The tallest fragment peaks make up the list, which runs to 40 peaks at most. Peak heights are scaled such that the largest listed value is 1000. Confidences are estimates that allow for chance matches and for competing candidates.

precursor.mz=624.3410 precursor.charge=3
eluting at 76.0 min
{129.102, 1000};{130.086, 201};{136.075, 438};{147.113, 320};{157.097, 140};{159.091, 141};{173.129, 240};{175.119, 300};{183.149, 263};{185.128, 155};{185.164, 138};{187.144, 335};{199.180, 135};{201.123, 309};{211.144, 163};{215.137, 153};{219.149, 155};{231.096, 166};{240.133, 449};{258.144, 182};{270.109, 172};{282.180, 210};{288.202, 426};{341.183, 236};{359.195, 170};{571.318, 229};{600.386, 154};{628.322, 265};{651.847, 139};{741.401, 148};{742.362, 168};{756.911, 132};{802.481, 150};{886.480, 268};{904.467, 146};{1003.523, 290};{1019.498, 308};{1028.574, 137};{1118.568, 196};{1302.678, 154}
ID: EKTPIALVDYIHNVMK - confident, 99%
Molecular formula: C85H139N21O24S; Calculated mass: 1870.0023 Da; Matched intensity: 50%; Bonds covered: 9 of 15; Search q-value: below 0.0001; Order taken from the database: E1-K2, P4-I5, A6-L7, H12-M15
Annotation: y1-H2O at 129.102, y1-NH3 at 130.086, imm Y at 136.075, y1 at 147.113, b2-H2O at 240.133, b2 at 258.144, PIA internal at 282.180, b3-H2O at 341.183, b3 at 359.195, y5 at 628.322, y11^2 at 651.847, y6 at 741.401, y13^2 at 756.911, y7 at 904.467, y8 at 1019.498, y9 at 1118.568, y11 at 1302.678

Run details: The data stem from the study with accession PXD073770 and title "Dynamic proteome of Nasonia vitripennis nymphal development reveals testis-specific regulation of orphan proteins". This one is from Nasonia vitripennis. Peptides were produced with trypsin as the protease. Instrument used: Q Exactive HF.